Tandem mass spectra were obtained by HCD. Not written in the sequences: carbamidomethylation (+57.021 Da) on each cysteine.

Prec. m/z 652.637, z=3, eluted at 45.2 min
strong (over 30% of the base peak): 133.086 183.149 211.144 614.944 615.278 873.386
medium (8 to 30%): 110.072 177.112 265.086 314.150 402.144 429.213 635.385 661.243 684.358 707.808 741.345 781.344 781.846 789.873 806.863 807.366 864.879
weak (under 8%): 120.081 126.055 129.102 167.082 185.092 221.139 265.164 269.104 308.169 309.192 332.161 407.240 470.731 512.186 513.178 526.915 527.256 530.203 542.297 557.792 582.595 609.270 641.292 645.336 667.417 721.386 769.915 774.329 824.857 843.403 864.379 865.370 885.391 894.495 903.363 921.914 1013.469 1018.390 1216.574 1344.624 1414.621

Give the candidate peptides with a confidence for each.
{"LPPSFPGNKDELMQHMD": 0.99}

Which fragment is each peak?
873.39 -> y15 2+, 183.15 -> a2, 615.28 -> y16 3+ 13C, 211.14 -> b2, 614.94 -> y16 3+, 402.14 -> y3, 707.81 -> y12 2+, 314.15 -> internal PSF-H2O, 661.24 -> y5, 429.21 -> internal PPSF, 781.85 -> y13 2+ 13C, 864.88 -> y15-NH3 2+, 110.07 -> H immonium, 265.09 -> y2, 781.34 -> y13 2+, 1414.62 -> y12, 120.08 -> F immonium, 530.20 -> y4, 1018.39 -> y8, 903.36 -> y7, 332.16 -> internal PSF, 185.09 -> internal PS, 774.33 -> y6, 824.86 -> y14 2+, 921.91 -> y16 2+, 167.08 -> internal PS-H2O, 864.38 -> y15-H2O 2+, 641.29 -> internal PGNKDE, 582.60 -> y15 3+, 542.30 -> b5, 513.18 -> y4-NH3